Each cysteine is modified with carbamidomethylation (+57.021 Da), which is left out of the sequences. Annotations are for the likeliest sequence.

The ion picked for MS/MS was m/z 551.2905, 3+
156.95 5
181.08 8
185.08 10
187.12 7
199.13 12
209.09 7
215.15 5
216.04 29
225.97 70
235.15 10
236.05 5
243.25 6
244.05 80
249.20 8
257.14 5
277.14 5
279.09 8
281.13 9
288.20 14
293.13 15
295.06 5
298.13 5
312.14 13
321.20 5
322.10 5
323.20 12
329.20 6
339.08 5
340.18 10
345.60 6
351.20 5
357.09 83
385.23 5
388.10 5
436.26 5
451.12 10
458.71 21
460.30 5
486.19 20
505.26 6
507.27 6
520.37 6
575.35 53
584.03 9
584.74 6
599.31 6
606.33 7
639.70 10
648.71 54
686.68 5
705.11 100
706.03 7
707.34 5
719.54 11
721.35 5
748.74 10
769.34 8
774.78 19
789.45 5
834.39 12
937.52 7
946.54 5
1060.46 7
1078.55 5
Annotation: y4 (575.35) | y4(2+) (288.20) | y7(2+) (458.71) | y9(2+) (584.03) | y10(2+) (648.71) | y11(2+) (705.11) | y12(2+) (769.34) | b2 (244.05) | b3 (357.09) | b4 (486.19) | b2-H2O (225.97) | b3-H2O (339.08) | b3-NH3 (340.18) | b9-NH3 (1060.46) | a2 (216.04) | a3 (329.20)
Peptide call: NELESYILDFRPR
Certainty: very strong
Monoisotopic mass: 1650.8366 Da
Intensity explained: 62%
Bond coverage: 6 of 12
Neutral mass: 1650.850 Da
Order not fixed by the main ion series: S5-Y6, I7-D9, F10-R13

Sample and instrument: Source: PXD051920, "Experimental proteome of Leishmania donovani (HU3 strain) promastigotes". The sample was sourced from Leishmania donovani. The sample: strain: HU3; material: promastigote cells; time: mid-logarithmic growth phase; medium: RPMI with 10% fetal bovine serum and hemin. Proteins were proteolysed with trypsin. MS/MS acquired on LTQ Orbitrap Velos. Low-resolution MS/MS; allow 0.5 m/z on fragment masses.